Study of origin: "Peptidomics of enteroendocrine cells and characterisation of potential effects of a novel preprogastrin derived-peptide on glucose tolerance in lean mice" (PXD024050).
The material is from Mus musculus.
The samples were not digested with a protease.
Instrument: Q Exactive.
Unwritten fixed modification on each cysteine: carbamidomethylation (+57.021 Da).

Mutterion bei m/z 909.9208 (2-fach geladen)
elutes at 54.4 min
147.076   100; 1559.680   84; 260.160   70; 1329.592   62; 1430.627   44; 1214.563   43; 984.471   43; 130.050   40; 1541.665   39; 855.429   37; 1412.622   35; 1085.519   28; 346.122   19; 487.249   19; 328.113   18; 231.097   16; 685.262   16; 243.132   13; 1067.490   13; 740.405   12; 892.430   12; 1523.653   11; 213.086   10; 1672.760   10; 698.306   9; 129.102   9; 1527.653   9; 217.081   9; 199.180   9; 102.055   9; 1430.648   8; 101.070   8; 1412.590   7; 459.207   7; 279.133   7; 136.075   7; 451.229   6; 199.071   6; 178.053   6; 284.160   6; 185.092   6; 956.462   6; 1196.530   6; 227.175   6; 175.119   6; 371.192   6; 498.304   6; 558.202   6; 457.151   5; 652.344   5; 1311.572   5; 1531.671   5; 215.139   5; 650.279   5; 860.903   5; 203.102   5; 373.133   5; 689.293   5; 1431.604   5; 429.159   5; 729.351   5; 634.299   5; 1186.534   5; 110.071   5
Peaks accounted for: 101.070 is immonium Q | 102.055 is immonium E | 130.050 is y1-17 | 147.076 is y1 | 199.071 is DT-18 internal | 199.180 is a2 | 203.102 is ET-28 internal | 213.086 is ET-18 internal | 217.081 is DT internal | 227.175 is b2 | 231.097 is ET internal | 243.132 is y2-17 | 260.160 is y2 | 328.113 is DET-18 internal | 346.122 is DET internal | 371.192 is y3-18 | 373.133 is QDE internal | 459.207 is DTEL internal | 498.304 is b4 | 740.405 is b6 | 855.429 is b7 | 984.471 is b8 | 1085.519 is b9 | 1214.563 is b10 | 1311.572 is b11-18 | 1329.592 is b11 | 1412.622 is b12-18 | 1430.648 is b12 | 1541.665 is b13-18 | 1559.680 is b13 | 1672.760 is b14
Top hit: LLDRNQDETEDTELQ (confidence 99%)
Modifications: none | Molecular formula: C73H119N21O33 | Error: -0.5 ppm | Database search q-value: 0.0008 | Species: Mus musculus | Precursor neutral mass: 1817.827 Da